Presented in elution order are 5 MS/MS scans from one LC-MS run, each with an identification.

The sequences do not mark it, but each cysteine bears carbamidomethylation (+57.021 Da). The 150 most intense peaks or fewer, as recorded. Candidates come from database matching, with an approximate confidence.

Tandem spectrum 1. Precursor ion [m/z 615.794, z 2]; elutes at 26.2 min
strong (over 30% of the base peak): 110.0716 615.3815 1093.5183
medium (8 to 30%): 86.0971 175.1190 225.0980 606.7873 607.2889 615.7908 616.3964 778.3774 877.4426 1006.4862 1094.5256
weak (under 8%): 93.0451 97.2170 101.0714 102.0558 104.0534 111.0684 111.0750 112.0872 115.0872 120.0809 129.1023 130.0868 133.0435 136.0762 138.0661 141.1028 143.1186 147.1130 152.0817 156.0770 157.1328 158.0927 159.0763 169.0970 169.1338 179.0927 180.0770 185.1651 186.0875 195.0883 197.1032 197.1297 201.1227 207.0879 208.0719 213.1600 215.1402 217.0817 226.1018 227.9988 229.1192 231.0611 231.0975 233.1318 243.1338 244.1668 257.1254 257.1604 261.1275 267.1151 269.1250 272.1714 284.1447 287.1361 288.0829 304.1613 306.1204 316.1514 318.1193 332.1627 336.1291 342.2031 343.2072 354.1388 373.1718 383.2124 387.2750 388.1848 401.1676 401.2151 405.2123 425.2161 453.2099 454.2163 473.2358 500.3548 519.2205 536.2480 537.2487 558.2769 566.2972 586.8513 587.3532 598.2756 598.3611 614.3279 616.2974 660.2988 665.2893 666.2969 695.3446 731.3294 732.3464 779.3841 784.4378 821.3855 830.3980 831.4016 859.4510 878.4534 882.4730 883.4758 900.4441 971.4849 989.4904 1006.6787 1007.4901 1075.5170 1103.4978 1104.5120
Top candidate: HSEVLEMTER
Certainty: 99%
Elemental formula: C50H83N15O19S
Share of listed intensity explained: 62%
Bond coverage: 9 of 9
Precursor neutral mass: 1229.573 Da
Ion assignments: y1 (175.1190), y2 (304.1613), y3 (405.2123), y4 (536.2480), y5 (665.2893), y6 (778.3774), y7 (877.4426), y8 (1006.4862), y9 (1093.5183), b2 (225.0980), b3 (354.1388), b4 (453.2099), b5 (566.2972), b6 (695.3446), y1-NH3 (158.0927), y2-NH3 (287.1361), y3-NH3 (388.1848), y4-NH3 (519.2205), y9-H2O (1075.5170), b2-H2O (207.0879), b3-H2O (336.1291), a2 (197.1032), a4 (425.2161), precursor-H2O^2 (606.7873), precursor^2 (615.7908), int(VL-CO) (185.1651), int(EV-CO) (201.1227), int(VL) (213.1600), int(LE-CO) (215.1402), int(SE) (217.0817), int(EV) (229.1192), int(TE) (231.0975), int(LE) (243.1338), int(SEV) (316.1514), int(EVL) (342.2031), imm(L/I) (86.0971), imm(E) (102.0558), imm(M) (104.0534), imm(H) (110.0716), imm(R-NH3) (112.0872), imm(H) isotope (111.0750), b2 isotope (226.1018), b4 isotope (454.2163), y4 isotope (537.2487), precursor-H2O^2 isotope (607.2889), precursor^2 isotope (616.2974), y5 isotope (666.2969), y6 isotope (779.3841), y7 isotope (878.4534), y8 isotope (1007.4901), y9 isotope (1094.5256)

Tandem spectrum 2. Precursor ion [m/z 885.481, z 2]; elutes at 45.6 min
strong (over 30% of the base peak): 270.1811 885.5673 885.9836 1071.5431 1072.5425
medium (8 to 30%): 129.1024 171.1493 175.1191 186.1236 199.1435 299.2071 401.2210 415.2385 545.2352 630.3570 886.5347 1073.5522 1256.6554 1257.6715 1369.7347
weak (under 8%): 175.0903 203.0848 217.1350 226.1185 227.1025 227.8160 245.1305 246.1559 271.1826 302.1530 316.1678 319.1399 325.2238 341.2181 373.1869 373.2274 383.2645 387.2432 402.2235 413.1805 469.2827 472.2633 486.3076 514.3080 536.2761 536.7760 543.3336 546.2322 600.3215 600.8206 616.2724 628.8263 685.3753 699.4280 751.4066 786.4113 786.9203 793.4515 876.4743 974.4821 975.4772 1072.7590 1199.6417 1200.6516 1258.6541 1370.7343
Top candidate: VVAMLGKPQTDAELAAR
Certainty: 99%
Elemental formula: C76H132N22O24S
Share of listed intensity explained: 64%
Bond coverage: 10 of 16
Precursor neutral mass: 1768.947 Da
Ion assignments: y1 (175.1191), y2 (246.1559), y6 (630.3570), y9 (974.4821), y10 (1071.5431), y10^2 (536.2761), y11 (1199.6417), y11^2 (600.3215), y12 (1256.6554), y12^2 (628.8263), y13 (1369.7347), y13^2 (685.3753), y15^2 (786.4113), b2 (199.1435), b3 (270.1811), b4 (401.2210), b5 (514.3080), b7 (699.4280), a2 (171.1493), a4 (373.2274), a5 (486.3076), precursor-H2O^2 (876.4743), int(AM-CO) (175.0903), int(GK) (186.1236), int(AM) (203.0848), int(ML-CO) (217.1350), int(PQ) (226.1185), int(ML) (245.1305), int(LGK) (299.2071), int(VAM) (302.1530), int(AML) (316.1678), int(VAML) (415.2385), b3 isotope (271.1826), b4 isotope (402.2235), y10^2 isotope (536.7760), y11^2 isotope (600.8206), y9 isotope (975.4772), y10 isotope (1072.5425), y10 2nd isotope (1073.5522), y11 isotope (1200.6516), y13 isotope (1370.7343)

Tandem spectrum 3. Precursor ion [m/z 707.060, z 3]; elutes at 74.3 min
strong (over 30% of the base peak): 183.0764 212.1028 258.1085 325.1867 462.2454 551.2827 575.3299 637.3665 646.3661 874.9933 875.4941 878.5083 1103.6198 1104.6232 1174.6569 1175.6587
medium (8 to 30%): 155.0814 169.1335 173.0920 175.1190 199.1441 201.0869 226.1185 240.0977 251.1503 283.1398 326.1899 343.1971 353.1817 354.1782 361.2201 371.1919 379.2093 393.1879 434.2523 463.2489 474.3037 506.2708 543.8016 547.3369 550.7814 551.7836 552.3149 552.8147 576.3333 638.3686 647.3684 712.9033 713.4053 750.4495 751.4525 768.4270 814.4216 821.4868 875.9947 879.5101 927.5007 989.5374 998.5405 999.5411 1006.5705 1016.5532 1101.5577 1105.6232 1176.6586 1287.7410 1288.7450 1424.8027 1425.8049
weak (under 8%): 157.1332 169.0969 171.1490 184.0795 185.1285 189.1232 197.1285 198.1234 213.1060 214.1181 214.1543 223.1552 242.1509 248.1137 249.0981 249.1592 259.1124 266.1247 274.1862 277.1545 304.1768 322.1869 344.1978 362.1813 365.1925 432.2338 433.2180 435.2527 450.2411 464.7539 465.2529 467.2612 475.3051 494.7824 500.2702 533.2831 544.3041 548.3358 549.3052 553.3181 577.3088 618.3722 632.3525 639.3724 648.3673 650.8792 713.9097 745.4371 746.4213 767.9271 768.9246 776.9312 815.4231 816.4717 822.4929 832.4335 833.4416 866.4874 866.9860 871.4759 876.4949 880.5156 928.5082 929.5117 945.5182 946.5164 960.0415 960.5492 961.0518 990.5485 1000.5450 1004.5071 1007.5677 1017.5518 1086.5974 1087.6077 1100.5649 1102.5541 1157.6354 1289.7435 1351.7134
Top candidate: EAGLPVQHIAPQGAIYLSVR
Certainty: 99%
Elemental formula: C96H155N27O27
Share of listed intensity explained: 84%
Bond coverage: 17 of 19
Precursor neutral mass: 2118.158 Da
Ion assignments: y1 (175.1190), y2 (274.1862), y3 (361.2201), y4 (474.3037), y5 (637.3665), y6 (750.4495), y7 (821.4868), y8 (878.5083), y9 (1006.5705), y10 (1103.6198), y10^2 (552.3149), y11 (1174.6569), y12 (1287.7410), y13 (1424.8027), y13^2 (712.9033), y14^2 (776.9312), y16^2 (874.9933), y18^2 (960.0415), b2 (201.0869), b3 (258.1085), b4 (371.1919), b8 (832.4335), b9 (945.5182), b10 (1016.5532), y9-NH3 (989.5374), y9-H2O^2 (494.7824), y10-NH3 (1086.5974), y10-NH3^2 (543.8016), y11-NH3 (1157.6354), y14-H2O^2 (767.9271), y14-NH3^2 (768.4270), y16-NH3^2 (866.4874), b2-H2O (183.0764), b3-H2O (240.0977), b4-H2O (353.1817), b6-H2O (549.3052), b8-H2O (814.4216), b9-H2O (927.5007), b10-H2O (998.5405), b10-NH3^2 (500.2702), b14-H2O (1351.7134), a2 (173.0920), a4 (343.1971), int(IA-CO) (157.1332), int(AP) (169.0969), int(PV-CO) (169.1335), int(IA) (185.1285), int(PV) (197.1285), int(PQ-CO) (198.1234), int(HI-CO) (223.1552), int(PQ) (226.1185), int(AGL) (242.1509), int(IY-CO) (249.1592), int(HI) (251.1503), int(QH) (266.1247), int(IY) (277.1545), int(PQG) (283.1398), int(HIA) (322.1869), int(PVQ) (325.1867), int(APQG) (354.1782), int(VQH) (365.1925), int(QHI) (379.2093), int(PVQH) (462.2454), int(PQGAI) (467.2612), int(PVQHI) (575.3299), int(PVQHIA) (646.3661), b2-H2O isotope (184.0795), b3 isotope (259.1124), int(PVQ) isotope (326.1899), a4 isotope (344.1978), int(PVQH) isotope (463.2489), y4 isotope (475.3051), y10-NH3^2 isotope (544.3041), y10^2 isotope (552.8147), y10^2 2nd isotope (553.3181), int(PVQHI) isotope (576.3333), y5 isotope (638.3686), y5 2nd isotope (639.3724), int(PVQHIA) isotope (647.3684), int(PVQHIA) 2nd isotope (648.3673), y13^2 isotope (713.4053), y13^2 2nd isotope (713.9097), y6 isotope (751.4525), y14-NH3^2 isotope (768.9246), b8-H2O isotope (815.4231), y7 isotope (822.4929), y16-NH3^2 isotope (866.9860), y16^2 isotope (875.4941), y16^2 2nd isotope (875.9947), y16^2 3rd isotope (876.4949), y8 isotope (879.5101), y8 2nd isotope (880.5156), b9-H2O isotope (928.5082), b9-H2O 2nd isotope (929.5117), b9 isotope (946.5164), y18^2 isotope (960.5492), y18^2 2nd isotope (961.0518), y9-NH3 isotope (990.5485), b10-H2O isotope (999.5411), b10-H2O 2nd isotope (1000.5450), y9 isotope (1007.5677), b10 isotope (1017.5518), y10-NH3 isotope (1087.6077), y10 isotope (1104.6232), y10 2nd isotope (1105.6232), y11 isotope (1175.6587), y11 2nd isotope (1176.6586), y12 isotope (1288.7450), y12 2nd isotope (1289.7435), y13 isotope (1425.8049)

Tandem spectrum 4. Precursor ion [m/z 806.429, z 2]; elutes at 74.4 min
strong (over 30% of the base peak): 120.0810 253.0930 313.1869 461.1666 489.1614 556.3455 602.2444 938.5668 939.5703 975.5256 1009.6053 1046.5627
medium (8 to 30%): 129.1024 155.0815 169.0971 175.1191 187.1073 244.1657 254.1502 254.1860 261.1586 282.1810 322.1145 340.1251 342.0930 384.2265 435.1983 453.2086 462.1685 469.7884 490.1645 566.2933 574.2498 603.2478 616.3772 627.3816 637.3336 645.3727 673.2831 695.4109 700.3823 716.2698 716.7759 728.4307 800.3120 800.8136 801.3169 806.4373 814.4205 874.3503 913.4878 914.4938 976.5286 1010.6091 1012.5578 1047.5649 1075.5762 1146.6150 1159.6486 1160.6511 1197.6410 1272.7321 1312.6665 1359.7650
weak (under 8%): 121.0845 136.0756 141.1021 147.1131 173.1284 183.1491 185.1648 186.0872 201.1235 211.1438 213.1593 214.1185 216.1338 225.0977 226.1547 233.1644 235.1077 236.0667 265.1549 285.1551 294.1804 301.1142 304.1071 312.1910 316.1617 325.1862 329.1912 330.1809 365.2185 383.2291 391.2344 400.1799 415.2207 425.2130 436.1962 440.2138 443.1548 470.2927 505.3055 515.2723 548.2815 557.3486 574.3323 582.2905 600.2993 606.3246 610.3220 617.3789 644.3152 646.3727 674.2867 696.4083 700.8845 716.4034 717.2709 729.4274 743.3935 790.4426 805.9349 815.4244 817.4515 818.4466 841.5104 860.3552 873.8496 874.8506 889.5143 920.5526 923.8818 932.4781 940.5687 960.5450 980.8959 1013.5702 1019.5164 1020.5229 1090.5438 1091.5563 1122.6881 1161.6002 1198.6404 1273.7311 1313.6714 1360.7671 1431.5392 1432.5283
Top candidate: VSLDGQVVAVEWGPR
Certainty: 90%
Elemental formula: C72H114N20O22
Share of listed intensity explained: 10%
Bond coverage: 10 of 14
Precursor neutral mass: 1610.843 Da
Ion assignments: y1 (175.1191), y3 (329.1912), y4 (515.2723), y5 (644.3152), y7 (814.4205), y8 (913.4878), y9 (1012.5578), y11 (1197.6410), y12 (1312.6665), b2 (187.1073), b4 (415.2207), b6 (600.2993), b2-H2O (169.0971), b3-H2O (282.1810), b6-H2O (582.2905), y7 isotope (815.4244), y8 isotope (914.4938), y9 isotope (1013.5702), y11 isotope (1198.6404), y12 isotope (1313.6714)
Likely interfering peptide: DHSIIAPFDGVITAR [z=2] - b2 (253.0930), b3 (340.1251), b4 (453.2086), b5 (566.2933), y6 (616.3772), b6 (637.3336), y9 (975.5256), y10 (1046.5627), y11 (1159.6486), y12 (1272.7321), y13 (1359.7650)

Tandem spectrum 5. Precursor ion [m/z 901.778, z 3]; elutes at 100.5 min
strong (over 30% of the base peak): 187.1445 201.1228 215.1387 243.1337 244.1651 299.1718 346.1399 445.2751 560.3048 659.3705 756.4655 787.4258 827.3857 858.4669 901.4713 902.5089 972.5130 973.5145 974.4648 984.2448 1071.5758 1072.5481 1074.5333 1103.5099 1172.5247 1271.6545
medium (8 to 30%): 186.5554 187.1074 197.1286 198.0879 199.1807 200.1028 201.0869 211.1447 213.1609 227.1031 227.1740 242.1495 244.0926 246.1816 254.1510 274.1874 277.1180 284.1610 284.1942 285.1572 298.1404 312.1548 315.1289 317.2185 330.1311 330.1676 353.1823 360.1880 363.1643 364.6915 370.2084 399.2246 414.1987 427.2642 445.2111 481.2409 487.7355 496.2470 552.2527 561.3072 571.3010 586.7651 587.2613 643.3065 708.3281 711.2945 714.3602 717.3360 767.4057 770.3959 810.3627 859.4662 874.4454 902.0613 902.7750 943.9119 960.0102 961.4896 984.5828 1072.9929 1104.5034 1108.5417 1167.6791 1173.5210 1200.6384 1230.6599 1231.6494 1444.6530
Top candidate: QGLAQDDVFESIEAEVNAQVDQAVK
Certainty: 99%
Elemental formula: C115H183N31O44
Share of listed intensity explained: 55%
Bond coverage: 16 of 24
Precursor neutral mass: 2702.312 Da
Ion assignments: y2 (246.1816), y3 (317.2185), y4 (445.2751), y5 (560.3048), y6 (659.3705), y7 (787.4258), y8 (858.4669), y9 (972.5130), y10 (1071.5758), y11 (1200.6384), y12 (1271.6545), b3 (299.1718), b4 (370.2084), b8 (827.3857), b9 (974.4648), b10 (1103.5099), y4-H2O (427.2642), y7-NH3 (770.3959), b4-NH3 (353.1823), b5-NH3 (481.2409), b7-NH3 (711.2945), b8-NH3 (810.3627), b11-H2O (1172.5247), int(AQ) (200.1028), int(EA) (201.0869), int(SI) (201.1228), int(IE-CO) (215.1387), int(GLA) (242.1495), int(IE) (243.1337), int(QD) (244.0926), int(FE) (277.1180), int(VNA) (285.1572), int(ESI-H2O) (312.1548), int(AQD) (315.1289), int(DDV) (330.1311), int(ESI) (330.1676), int(AEVN) (414.1987), y5 isotope (561.3072), y8 isotope (859.4662), y9 isotope (973.5145), b10 isotope (1104.5034), b11-H2O isotope (1173.5210)

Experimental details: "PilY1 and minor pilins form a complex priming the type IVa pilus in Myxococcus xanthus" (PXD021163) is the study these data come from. Taxon: Myxococcus xanthus DK 1622. Conditions of this sample: strain: DK1622 derivative. The protease here was trypsin. These spectra were measured on Q Exactive.